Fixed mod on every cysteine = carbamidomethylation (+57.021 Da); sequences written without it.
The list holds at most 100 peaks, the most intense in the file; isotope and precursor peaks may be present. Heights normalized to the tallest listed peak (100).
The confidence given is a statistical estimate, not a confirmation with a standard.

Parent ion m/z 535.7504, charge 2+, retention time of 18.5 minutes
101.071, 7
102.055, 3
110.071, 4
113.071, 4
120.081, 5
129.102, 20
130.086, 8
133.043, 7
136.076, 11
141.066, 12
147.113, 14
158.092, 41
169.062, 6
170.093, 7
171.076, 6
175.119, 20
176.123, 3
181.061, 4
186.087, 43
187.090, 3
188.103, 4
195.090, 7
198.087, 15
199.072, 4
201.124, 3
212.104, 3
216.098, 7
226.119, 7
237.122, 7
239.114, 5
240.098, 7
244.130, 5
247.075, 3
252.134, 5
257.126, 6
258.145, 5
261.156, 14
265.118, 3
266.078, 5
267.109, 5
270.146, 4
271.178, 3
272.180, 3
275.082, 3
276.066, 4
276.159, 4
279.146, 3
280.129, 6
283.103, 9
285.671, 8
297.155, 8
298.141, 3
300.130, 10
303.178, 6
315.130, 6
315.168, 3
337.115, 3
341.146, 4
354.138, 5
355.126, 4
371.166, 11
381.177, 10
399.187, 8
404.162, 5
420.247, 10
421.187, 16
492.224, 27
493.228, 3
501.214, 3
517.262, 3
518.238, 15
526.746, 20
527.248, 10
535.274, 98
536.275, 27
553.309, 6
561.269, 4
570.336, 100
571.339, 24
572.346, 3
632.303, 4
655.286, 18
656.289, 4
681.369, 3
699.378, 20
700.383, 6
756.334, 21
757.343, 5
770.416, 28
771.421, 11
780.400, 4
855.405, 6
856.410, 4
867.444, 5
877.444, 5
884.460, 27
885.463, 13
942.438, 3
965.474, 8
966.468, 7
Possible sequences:
1. QSVTYACNK [near certain, 99%]
Modified residues: only the fixed ones | Chemical formula: C44H71N13O16S | Precursor error: +0.0 ppm | Matched intensity: 27% | Cleavages seen: 8 of 8 | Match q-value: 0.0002 | Protein: Complement decay-accelerating factor (CD55, P08174) | Neutral mass: 1069.486 Da | Order taken from the database: none
Fragment matches:
492.224: y4
756.334: y6
129.102: y1-H2O
526.746: precursor-H2O++
655.286: y5
421.187: y3
198.087: b2-H2O
147.113: y1
261.156: y2
136.076: Imm-Y
527.248: precursor-H2O++ 13C
399.187: b4-NH3
130.086: y1-NH3
297.155: b3-H2O
133.043: Imm-C(cam)
101.071: a1
216.098: b2
855.405: y7
757.343: y6 13C
244.130: y2-NH3
404.162: y3-NH3
188.103: a2
656.289: y5 13C
561.269: b5-H2O
856.410: y7 13C
632.303: b6-H2O
199.072: b2-NH3
942.438: y8
298.141: b3-NH3
493.228: y4 13C
315.168: b3
Another precursor seems to contribute: NANAEPAVQR (2+, m/z 535.27): y1 175.119, b2 186.087, b3 300.130, y2 303.178, b4 371.166, y5 570.336, y6 699.378, y7 770.416, y8 884.460

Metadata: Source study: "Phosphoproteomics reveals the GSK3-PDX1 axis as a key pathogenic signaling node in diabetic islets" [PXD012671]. The study covers Homo sapiens and Mus musculus. Proteolysis was carried out with trypsin. For these measurements the instrument was Q Exactive and fragmentation was done by HCD.